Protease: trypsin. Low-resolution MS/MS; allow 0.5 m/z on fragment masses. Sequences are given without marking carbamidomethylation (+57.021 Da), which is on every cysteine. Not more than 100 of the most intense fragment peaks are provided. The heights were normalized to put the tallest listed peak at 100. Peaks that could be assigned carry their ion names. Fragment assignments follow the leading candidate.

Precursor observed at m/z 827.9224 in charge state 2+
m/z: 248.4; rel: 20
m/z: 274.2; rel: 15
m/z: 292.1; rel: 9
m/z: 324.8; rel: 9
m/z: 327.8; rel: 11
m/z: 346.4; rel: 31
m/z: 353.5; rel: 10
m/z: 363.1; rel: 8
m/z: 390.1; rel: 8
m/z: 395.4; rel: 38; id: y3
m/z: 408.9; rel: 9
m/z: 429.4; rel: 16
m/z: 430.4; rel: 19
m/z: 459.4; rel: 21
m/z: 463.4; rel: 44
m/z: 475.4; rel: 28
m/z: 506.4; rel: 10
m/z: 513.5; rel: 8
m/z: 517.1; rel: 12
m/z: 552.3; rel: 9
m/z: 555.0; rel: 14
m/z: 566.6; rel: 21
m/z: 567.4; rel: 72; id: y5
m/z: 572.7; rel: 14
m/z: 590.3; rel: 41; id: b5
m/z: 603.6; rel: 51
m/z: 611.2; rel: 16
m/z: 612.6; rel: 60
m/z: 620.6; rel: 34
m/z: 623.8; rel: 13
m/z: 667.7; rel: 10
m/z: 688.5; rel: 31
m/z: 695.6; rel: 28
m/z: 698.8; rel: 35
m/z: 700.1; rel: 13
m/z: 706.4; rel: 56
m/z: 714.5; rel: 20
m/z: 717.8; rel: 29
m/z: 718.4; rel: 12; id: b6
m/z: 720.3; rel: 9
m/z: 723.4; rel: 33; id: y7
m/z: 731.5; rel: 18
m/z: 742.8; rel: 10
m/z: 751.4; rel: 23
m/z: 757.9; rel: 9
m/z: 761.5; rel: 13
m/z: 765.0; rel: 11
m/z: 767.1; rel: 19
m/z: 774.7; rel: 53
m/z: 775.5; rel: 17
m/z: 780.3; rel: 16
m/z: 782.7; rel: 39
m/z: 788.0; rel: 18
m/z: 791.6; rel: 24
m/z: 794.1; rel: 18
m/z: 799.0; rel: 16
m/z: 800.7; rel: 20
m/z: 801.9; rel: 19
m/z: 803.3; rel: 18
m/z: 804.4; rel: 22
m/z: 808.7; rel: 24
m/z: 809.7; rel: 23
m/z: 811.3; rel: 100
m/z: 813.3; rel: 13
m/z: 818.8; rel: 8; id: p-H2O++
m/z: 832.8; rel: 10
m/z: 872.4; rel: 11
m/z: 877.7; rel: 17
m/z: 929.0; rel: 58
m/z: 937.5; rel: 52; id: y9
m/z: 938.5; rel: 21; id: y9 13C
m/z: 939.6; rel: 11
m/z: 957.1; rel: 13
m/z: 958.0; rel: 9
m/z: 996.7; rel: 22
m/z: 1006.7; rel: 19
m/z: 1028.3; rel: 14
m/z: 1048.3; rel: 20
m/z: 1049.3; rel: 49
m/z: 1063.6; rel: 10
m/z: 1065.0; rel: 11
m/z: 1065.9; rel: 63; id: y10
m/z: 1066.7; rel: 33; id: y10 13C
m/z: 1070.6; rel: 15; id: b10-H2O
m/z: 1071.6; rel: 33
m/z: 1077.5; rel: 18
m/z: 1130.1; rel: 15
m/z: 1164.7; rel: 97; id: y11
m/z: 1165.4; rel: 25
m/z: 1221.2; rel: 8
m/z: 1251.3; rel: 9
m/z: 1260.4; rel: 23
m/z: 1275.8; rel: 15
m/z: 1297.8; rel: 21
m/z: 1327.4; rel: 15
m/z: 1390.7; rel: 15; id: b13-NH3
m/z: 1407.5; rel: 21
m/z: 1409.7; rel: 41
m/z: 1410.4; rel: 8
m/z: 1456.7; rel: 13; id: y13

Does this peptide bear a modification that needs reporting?
Modifications to report: none.

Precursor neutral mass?
Applying (m/z − 1.00728) × 2 yields 1653.830 Da.

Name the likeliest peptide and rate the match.
TPEYVQITGVGDFTK
Probability: 99%